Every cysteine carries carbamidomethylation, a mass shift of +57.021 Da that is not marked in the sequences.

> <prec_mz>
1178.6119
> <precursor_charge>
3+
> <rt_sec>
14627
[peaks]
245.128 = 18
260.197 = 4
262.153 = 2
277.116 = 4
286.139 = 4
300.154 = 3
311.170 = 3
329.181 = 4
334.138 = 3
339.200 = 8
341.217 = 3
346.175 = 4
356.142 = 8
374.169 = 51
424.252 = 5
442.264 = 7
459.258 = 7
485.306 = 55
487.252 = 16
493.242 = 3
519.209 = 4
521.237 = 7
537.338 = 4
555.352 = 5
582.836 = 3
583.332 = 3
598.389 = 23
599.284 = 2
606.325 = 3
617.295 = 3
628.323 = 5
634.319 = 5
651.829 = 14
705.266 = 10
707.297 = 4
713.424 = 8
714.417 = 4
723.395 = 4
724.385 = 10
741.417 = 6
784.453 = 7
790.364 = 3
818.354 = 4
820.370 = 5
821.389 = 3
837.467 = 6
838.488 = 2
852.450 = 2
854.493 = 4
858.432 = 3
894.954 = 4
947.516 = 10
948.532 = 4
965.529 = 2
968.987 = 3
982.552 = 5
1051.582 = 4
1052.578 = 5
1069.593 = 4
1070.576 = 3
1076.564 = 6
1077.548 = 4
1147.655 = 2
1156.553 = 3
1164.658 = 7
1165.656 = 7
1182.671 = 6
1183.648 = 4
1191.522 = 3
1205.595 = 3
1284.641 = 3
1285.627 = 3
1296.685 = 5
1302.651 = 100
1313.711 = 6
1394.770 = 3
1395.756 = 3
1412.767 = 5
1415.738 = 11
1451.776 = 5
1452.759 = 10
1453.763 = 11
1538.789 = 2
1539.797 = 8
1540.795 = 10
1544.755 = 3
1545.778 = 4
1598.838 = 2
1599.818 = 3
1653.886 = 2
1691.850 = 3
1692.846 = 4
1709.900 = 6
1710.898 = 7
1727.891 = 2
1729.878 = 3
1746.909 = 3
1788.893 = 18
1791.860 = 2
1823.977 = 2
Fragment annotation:
y2 +LK	260.197
y4 +PQ	485.306
y5 +L	598.389
y6 +D	713.424
y7 +A	784.453
y8 +Y	947.516
y9 +E	1076.564
y10 +E	1205.595
y11 +P	1302.651
y11^2	651.829
y12 +I	1415.738
y14 +FE	1691.850
y15 +P	1788.893
y15^2	894.954
b3 +ILN	341.217
b4 +T	442.264
b5 +L	555.352
b7 +GE	741.417
b8 +L	854.493
b9 +Q	982.552
b10 +S	1069.593
b11 +L	1182.671
b12 +M	1313.711
b13 +V	1412.767
b15 +GE	1598.838
y11-18	1284.641
y11-17	1285.627
b4-18	424.252
b5-18	537.338
b7-18	723.395
b7-17	724.385
b8-17	837.467
b9-17	965.529
b10-18	1051.582
b11-18	1164.658
b11-17	1165.656
b12-17	1296.685
b13-18	1394.770
b13-17	1395.756
b14-18	1451.776
b14-17	1452.759
b16-18	1727.891
internal FP	245.128
internal EF	277.116
internal VGE	286.139
internal LGE	300.154
internal LNT-18	311.170
internal LNT	329.181
internal GEF	334.138
internal LPQ	339.200
internal PEE	356.142
internal EFP	374.169
internal PFEI	487.252
internal PEEY	519.209
internal EFPF	521.237
internal PEEYAD	705.266
b10-18 M+1	1052.578
b14-17 M+1	1453.763
y14 M+1	1692.846
Potential peptides:
1) ILNTLGELQSLMVGEFPFEIPEEYADLPQLK, probability 99%
PTMs: none; Elemental formula: C163H253N35O50S; Theoretical neutral mass: 3532.8051 Da; Mass error: +2.5 ppm; Backbone bonds with an ion: 23 of 30; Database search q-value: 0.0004; Precursor neutral mass: 3532.814 Da; Residues the ladder does not order: I1-N3, G6-E7, G14-E15, F18-E19, P28-Q29, L30-K31

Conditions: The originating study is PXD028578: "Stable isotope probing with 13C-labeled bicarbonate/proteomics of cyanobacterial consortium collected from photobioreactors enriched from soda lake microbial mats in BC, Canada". Material from Phormidium sp. OSCR was analysed. Recorded for this sample: material: cell pellet; treatment: 13C-bicarbonate (2% 13C); setting: stirred photobioreactor, 16:8 h light:dark. Protein cleavage by trypsin. For these measurements the instrument was Q Exactive and fragmentation was done by HCD.